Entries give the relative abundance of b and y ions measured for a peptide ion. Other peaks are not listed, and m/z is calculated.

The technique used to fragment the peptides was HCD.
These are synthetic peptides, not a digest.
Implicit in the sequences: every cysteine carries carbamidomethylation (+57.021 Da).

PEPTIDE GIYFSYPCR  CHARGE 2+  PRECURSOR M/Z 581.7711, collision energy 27
	171.113 [11] [b2]
	175.119 [5] [y1]
	334.176 [30] [b3]
	415.187 [4] [y6^2]
	432.202 [40] [y3]
	481.245 [2] [b4]
	496.718 [13] [y7^2]
	568.277 [4] [b5]
	595.266 [31] [y4]
	682.298 [100] [y5]
	829.366 [72] [y6]
	992.429 [42] [y7]

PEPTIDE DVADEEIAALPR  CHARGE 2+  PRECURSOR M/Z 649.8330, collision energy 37
	175.119 [21] [y1]
	215.103 [93] [b2]
	272.172 [62] [y2]
	286.140 [16] [b3]
	385.256 [33] [y3]
	401.167 [11] [b4]
	456.293 [46] [y4]
	527.330 [100] [y5]
	530.209 [5] [b5]
	640.414 [64] [y6]
	659.252 [4] [b6]
	769.457 [44] [y7]
	898.499 [35] [y8]
	1013.526 [42] [y9]
	1084.563 [51] [y10]

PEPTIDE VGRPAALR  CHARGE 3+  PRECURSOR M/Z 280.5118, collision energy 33
	175.119 [57] [y1]
	264.169 [24] [y5^2]
	288.203 [7] [y2]
	313.198 [2] [b3]
	342.219 [9] [y6^2]
	359.240 [18] [y3]
	370.730 [71] [y7^2]
	430.277 [34] [y4]
	527.330 [100] [y5]

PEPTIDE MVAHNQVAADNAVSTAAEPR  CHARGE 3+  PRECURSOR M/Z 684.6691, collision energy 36
	175.119 [20] [y1]
	231.116 [3] [b2]
	272.172 [63] [y2]
	390.695 [4] [b7^2]
	426.213 [3] [b8^2]
	472.251 [22] [y4]
	519.245 [4] [b10^2]
	543.289 [20] [y5]
	553.255 [12] [b5]
	576.267 [4] [b11^2]
	611.785 [24] [b12^2]
	644.336 [25] [y6]
	681.314 [26] [b6]
	731.368 [100] [y7]
	780.382 [28] [b7]
	830.437 [35] [y8]
	851.419 [24] [b8]
	901.474 [5] [y9]
	922.456 [5] [b9]
	1037.483 [18] [b10]
	1151.526 [6] [b11]
	1222.563 [6] [b12]

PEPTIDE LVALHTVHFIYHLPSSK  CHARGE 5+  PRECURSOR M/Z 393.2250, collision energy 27
	147.113 [11] [y1]
	209.618 [27] [y4^2]
	213.160 [9] [b2]
	234.145 [20] [y2]
	266.160 [4] [y5^2]
	284.197 [2] [b3]
	321.177 [25] [y3]
	334.690 [8] [y6^2]
	410.221 [2] [y10^3]
	416.222 [8] [y7^2]
	418.230 [100] [y4]
	436.261 [10] [b8^2]
	472.764 [5] [y8^2]
	476.926 [3] [y12^3]
	509.795 [19] [b9^2]
	522.612 [20] [y13^3]
	531.314 [13] [y5]
	546.298 [7] [y9^2]
	560.307 [7] [y14^3]
	566.337 [7] [b10^2]
	583.986 [12] [y15^3]
	614.827 [9] [y10^2]
	647.869 [2] [b11^2]
	668.373 [10] [y6]
	714.885 [11] [y12^2]
	734.456 [1] [b7]
	783.415 [6] [y13^2]
	831.436 [12] [y7]
	944.520 [6] [y8]
	1018.583 [6] [b9]
	1091.588 [4] [y9]

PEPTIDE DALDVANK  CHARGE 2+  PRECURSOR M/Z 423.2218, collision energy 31
	147.113 [13] [y1]
	187.071 [57] [b2]
	261.156 [50] [y2]
	300.155 [11] [b3]
	330.190 [1] [y6^2]
	332.193 [50] [y3]
	415.182 [7] [b4]
	431.261 [47] [y4]
	514.251 [3] [b5]
	546.288 [100] [y5]
	659.372 [59] [y6]
	730.409 [3] [y7]

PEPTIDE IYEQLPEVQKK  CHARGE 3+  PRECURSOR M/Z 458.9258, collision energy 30
	147.113 [6] [y1]
	275.208 [7] [y2]
	277.155 [11] [b2]
	364.719 [22] [y6^2]
	403.266 [7] [y3]
	406.197 [5] [b3]
	421.261 [3] [y7^2]
	485.290 [3] [y8^2]
	502.335 [13] [y4]
	534.256 [12] [b4]
	549.811 [6] [y9^2]
	647.340 [2] [b5]
	728.430 [100] [y6]
	841.514 [18] [y7]
	969.573 [6] [y8]
	1098.615 [1] [y9]

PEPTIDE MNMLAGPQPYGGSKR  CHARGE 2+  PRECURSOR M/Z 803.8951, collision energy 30
	175.119 [8] [y1]
	246.091 [56] [b2]
	377.131 [55] [b3]
	390.246 [2] [y3]
	447.267 [3] [y4]
	490.215 [12] [b4]
	495.262 [6] [y9^2]
	504.289 [8] [y5]
	523.773 [11] [y10^2]
	559.291 [11] [y11^2]
	561.252 [7] [b5]
	615.833 [12] [y12^2]
	618.274 [4] [b6]
	667.352 [2] [y6]
	681.353 [12] [y13^2]
	738.375 [7] [y14^2]
	764.405 [46] [y7]
	843.385 [3] [b8]
	892.464 [3] [y8]
	989.516 [49] [y9]
	1046.538 [100] [y10]
	1117.575 [77] [y11]
	1230.659 [16] [y12]
	1361.699 [6] [y13]

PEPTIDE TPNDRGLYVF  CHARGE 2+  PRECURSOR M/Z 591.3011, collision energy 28
	166.086 [57] [y1]
	199.108 [7] [b2]
	265.155 [41] [y2]
	377.696 [9] [b7^2]
	459.227 [86] [b8^2]
	508.762 [69] [b9^2]
	540.777 [33] [y9^2]
	584.279 [3] [b5]
	641.300 [1] [b6]
	754.384 [27] [b7]
	869.452 [3] [y7]
	917.448 [100] [b8]
	983.495 [14] [y8]
	1016.516 [42] [b9]
	1080.547 [3] [y9]